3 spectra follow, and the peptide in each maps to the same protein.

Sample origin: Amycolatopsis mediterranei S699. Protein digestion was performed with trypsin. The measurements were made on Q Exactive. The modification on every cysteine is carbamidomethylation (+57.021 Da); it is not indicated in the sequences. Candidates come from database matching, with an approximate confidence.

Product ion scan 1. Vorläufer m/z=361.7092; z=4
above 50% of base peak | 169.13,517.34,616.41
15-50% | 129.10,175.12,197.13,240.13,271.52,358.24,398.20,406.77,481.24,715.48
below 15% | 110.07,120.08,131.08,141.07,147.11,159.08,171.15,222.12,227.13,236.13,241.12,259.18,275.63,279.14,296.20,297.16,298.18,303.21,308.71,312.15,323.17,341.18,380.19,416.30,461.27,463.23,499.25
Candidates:
* EKTGTDPVVTLKR (99%)
Peak annotations: [(175.12, "y1"), (303.21, "y2"), (416.30, "y3"), (517.34, "y4"), (259.18, "y4^2"), (616.41, "y5"), (308.71, "y5^2"), (715.48, "y6"), (358.24, "y6^2"), (406.77, "y7^2"), (271.52, "y7^3"), (240.13, "b2-18"), (241.12, "b2-17"), (341.18, "b3-18"), (398.20, "b4-18"), (499.25, "b5-18"), (131.08, "TG-28 internal"), (141.07, "TG-18 internal"), (159.08, "TG internal"), (169.13, "PV-28 internal"), (197.13, "PV internal"), (296.20, "PVV internal"), (312.15, "DPV internal")]

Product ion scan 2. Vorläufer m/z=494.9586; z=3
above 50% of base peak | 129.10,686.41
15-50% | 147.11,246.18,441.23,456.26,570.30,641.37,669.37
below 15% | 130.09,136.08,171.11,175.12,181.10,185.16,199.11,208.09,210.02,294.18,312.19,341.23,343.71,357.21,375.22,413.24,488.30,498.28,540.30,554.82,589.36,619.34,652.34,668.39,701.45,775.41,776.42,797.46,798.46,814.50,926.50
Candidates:
* RALDNVKPTIEVK (99%)
Peak annotations: [(147.11, "y1"), (246.18, "y2"), (375.22, "y3"), (488.30, "y4"), (589.36, "y5"), (686.41, "y6"), (343.71, "y6^2"), (814.50, "y7"), (341.23, "b3"), (456.26, "b4"), (570.30, "b5"), (669.37, "b6"), (797.46, "b7"), (498.28, "b9^2"), (554.82, "b10^2"), (619.34, "b11^2"), (129.10, "y1-18"), (130.09, "y1-17"), (357.21, "y3-18"), (668.39, "y6-18"), (652.34, "b6-17"), (641.37, "a6"), (171.11, "PT-28 internal"), (181.10, "PT-18 internal"), (199.11, "PT internal"), (294.18, "PTI-18 internal"), (312.19, "PTI internal"), (441.23, "PTIE internal"), (540.30, "PTIEV internal")]

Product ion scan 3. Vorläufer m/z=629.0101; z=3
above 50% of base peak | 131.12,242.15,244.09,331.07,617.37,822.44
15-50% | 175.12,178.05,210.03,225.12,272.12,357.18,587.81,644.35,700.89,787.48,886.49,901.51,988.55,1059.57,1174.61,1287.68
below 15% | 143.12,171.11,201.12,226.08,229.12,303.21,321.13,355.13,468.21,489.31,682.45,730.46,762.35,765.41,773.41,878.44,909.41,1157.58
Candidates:
* LQNELLDASNGLGASVKR (99%)
Peak annotations: [(175.12, "y1"), (303.21, "y2"), (489.31, "y4"), (617.37, "y6"), (730.46, "y7"), (787.48, "y8"), (901.51, "y9"), (988.55, "y10"), (1174.61, "y12"), (587.81, "y12^2"), (644.35, "y13^2"), (700.89, "y14^2"), (765.41, "y15^2"), (822.44, "y16^2"), (242.15, "b2"), (1157.58, "y12-17"), (225.12, "b2-17"), (468.21, "b4-17"), (143.12, "GL-28 internal"), (171.11, "GL internal"), (201.12, "LD-28 internal"), (226.08, "NE-18 internal"), (229.12, "LD internal"), (244.09, "NE internal"), (357.18, "NEL internal")]

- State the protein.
  Small ribosomal subunit protein uS7 (rpsG, A0A9R0U656).

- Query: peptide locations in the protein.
  EKTGTDPVVTLKR (52-64), RALDNVKPTIEVK (64-76), LQNELLDASNGLGASVKR (120-137).

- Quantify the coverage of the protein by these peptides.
  Residue count: 43 covered of 156 total (28%).